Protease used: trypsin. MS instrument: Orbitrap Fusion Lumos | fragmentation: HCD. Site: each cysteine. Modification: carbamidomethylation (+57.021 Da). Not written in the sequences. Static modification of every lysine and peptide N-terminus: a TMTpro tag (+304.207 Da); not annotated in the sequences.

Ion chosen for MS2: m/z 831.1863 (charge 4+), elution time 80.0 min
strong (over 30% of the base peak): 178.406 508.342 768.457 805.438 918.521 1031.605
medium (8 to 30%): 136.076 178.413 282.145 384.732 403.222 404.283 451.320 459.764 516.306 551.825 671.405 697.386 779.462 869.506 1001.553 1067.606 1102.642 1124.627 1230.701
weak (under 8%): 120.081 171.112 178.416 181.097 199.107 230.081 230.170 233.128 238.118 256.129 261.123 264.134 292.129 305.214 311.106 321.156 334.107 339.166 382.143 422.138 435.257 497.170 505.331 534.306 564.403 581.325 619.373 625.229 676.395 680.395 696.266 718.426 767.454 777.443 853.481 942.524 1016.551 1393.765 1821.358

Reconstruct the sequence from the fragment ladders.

Precursor (4+) at m/z 831.1863: neutral mass 3320.716 Da.

Starting from water plus a proton (19.018), the y series reads from the C-terminus:
y1 451.320: +432.302 = K(+304.21)
y2 508.342: +57.022 = G
y3 671.405: +163.063 = Y
y4 768.457: +97.052 = P
y5 869.506: +101.049 = T
y7 1067.606: +198.100 = possibly P + T (order not shown)
y8 1124.627: +57.021 = G
Spacing between the final y ion and MH+: 2197.10 = residues not identified by this step

The b-ion series, read from the N-terminus, with a start of 1.007 (one proton):
b1 404.283: +403.276 = V with the terminal +304.21
b2 505.331: +101.048 = T
b3 619.373: +114.042 = N
b4 676.395: +57.022 = G
b5 805.438: +129.043 = E
b6 918.521: +113.083 = L/I
b7 1031.605: +113.084 = L/I
b8 1102.642: +71.037 = A
b9 1230.701: +128.059 = Q
b10 1393.765: +163.064 = Y

Across the two ladders, b 1393.765 to the complement of y 1124.627: 804.34 = residues not identified by this step

These singly charged ions give only part of the sequence: VTNGELLAQY{804.34}G{198.100}TPYGK. Read L as L or I.

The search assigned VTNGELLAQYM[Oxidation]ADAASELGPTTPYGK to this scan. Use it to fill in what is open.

804.34 Da is M[Oxidation]ADAASEL, whose residues add up to 804.332.
198.100 Da is PT, whose residues add up to 198.100.
Its calculated mass is 3320.710 Da, and the precursor gives 3320.716.

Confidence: 99%
Peaks accounted for:
immonium Y 136.076
internal-LG 171.112
internal-PT-H2O 181.097
internal-PT 199.107
internal-PY-CO 233.128
internal-GPT-H2O 238.118
internal-GPT 256.129
internal-PY 261.123
internal-QY-CO 264.134
internal-QY 292.129
whole tag 305.214
internal-YM[Oxidation] 311.106
internal-M[Oxidation]AD 334.107
internal-YM[Oxidation]A 382.143
y4++ 384.732
b1 404.283
y5++ 435.257
y1 451.320
internal-YM[Oxidation]AD 497.170
b2 505.331
y2 508.342
y7++ 534.306
b3 619.373
y3 671.405
b4 676.395
y4 768.457
a5 777.443
b5 805.438
y5 869.506
b6 918.521
b7 1031.605
y7 1067.606
b8 1102.642
y8 1124.627
b9 1230.701
b10 1393.765